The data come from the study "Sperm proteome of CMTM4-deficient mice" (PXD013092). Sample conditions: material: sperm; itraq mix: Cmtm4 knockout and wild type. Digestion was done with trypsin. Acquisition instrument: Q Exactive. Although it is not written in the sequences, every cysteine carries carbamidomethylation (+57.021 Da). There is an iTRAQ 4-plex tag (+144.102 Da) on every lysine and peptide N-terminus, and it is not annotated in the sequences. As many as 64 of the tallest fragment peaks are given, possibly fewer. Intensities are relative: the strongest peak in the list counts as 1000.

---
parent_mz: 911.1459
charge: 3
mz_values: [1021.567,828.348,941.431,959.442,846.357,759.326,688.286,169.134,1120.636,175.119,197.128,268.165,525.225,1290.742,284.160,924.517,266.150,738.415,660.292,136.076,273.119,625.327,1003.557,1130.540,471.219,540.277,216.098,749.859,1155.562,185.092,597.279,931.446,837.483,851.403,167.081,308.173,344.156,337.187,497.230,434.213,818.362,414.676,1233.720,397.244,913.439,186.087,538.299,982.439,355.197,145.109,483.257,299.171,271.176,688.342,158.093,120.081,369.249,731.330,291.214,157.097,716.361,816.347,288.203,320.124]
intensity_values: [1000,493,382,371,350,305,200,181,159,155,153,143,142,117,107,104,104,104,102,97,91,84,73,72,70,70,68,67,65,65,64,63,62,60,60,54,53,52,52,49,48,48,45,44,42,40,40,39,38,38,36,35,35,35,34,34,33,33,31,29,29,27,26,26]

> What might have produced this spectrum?
- YGCYASLPVASQGLVPSVLSSYIR [0.99]

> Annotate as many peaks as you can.
136.076	Imm-Y
145.109	tag ion
157.097	int PS-28
158.093	y1-17
167.081	int PS-18
169.134	int PV-28
175.119	y1
185.092	int PS
186.087	int QG
197.128	int PV
216.098	int SQ
266.150	int VPS-18
268.165	int PVA
271.176	y2-17
273.119	int SQG
284.160	int VPS
288.203	y2
299.171	int QGL
308.173	b1
344.156	int ASQG
355.197	int PVAS
397.244	int SLPV
483.257	int PVASQ
497.230	a3
525.225	b3
538.299	y4
540.277	int PVASQG
625.327	y5
660.292	a4
688.286	b4
731.330	a5
738.415	y6
759.326	b5
818.362	a6
828.348	b6-18
837.483	y7
846.357	b6
924.517	y8
931.446	a7
941.431	b7-18
959.442	b7
1003.557	y9-18
1021.567	y9
1120.636	y10
1155.562	b9
1233.720	y11
1290.742	y12

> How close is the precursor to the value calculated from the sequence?
Computed m/z 911.1464, giving -0.5 ppm error.

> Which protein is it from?
Testis-expressed protein 26 (Tex26, Q0VB26), residues 198 to 221.